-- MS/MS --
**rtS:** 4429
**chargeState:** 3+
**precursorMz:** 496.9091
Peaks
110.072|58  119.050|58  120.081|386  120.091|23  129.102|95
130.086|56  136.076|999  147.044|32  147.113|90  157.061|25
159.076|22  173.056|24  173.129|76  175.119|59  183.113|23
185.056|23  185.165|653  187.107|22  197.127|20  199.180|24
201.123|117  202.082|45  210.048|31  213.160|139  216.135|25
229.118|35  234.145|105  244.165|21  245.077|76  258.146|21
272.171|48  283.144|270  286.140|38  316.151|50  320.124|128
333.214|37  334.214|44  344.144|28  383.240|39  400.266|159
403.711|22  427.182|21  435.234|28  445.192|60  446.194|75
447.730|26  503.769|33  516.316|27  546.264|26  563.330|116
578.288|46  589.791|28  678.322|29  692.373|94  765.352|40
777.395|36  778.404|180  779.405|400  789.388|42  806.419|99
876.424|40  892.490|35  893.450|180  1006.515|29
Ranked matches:
1. YFGDLSNEYPRK	near certain
Modifications: none; Theoretical neutral mass: 1487.7045 Da; Bond coverage: 8 of 11; From protein: Cytochrome b-c1 complex subunit 1, mitochondrial (ucr-1, P98080); Precursor neutral mass: 1487.705 Da
Fragment assignments: {"y1": 147.113, "y3": 400.266, "y4": 563.330, "y5": 692.373, "y6": 806.419, "y6^2": 403.711, "y7": 893.450, "y8^2": 503.769, "y10^2": 589.791, "y1-H2O": 129.102, "y1-NH3": 130.086, "y3-NH3": 383.240, "y6-NH3": 789.388, "y7-NH3": 876.424, "a2": 283.144, "int. GD": 173.056, "int. LS-CO": 173.129, "int. LS-H2O": 183.113, "int. LS": 201.123, "int. SN": 202.082, "int. DL": 229.118, "int. GDL": 286.140, "int. DLS": 316.151, "int. FGD": 320.124, "int. EYPR": 546.264, "imm(F)": 120.081, "imm(Y)": 136.076}

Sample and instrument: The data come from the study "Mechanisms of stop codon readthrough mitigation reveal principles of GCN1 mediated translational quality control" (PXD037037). Species listed for the study: Caenorhabditis elegans and Homo sapiens. Peptides were produced with trypsin as the protease. Spectra from Q Exactive HF, fragmentation method HCD.